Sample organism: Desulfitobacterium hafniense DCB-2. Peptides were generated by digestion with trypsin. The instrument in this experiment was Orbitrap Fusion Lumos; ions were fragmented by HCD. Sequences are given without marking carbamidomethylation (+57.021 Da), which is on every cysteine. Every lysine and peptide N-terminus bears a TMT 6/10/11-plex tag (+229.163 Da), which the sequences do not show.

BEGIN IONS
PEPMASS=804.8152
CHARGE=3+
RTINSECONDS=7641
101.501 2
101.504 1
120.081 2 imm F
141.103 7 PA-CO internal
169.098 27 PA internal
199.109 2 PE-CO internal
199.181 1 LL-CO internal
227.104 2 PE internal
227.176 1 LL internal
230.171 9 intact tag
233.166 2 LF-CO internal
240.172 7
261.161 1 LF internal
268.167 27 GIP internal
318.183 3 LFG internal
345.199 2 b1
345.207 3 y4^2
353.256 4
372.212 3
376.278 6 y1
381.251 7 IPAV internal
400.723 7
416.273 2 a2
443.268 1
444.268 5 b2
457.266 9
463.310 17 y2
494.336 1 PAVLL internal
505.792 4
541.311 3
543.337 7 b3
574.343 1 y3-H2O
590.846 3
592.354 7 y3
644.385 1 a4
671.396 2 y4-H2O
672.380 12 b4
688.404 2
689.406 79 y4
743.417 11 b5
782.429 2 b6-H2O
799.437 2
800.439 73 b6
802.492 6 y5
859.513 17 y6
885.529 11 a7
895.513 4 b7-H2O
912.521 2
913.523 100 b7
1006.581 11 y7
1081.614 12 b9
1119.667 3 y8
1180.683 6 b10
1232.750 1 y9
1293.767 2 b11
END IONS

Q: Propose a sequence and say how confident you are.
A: DVVEAGIPAVLLFGLPESK (secure, 99%)

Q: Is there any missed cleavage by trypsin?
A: The peptide contains none.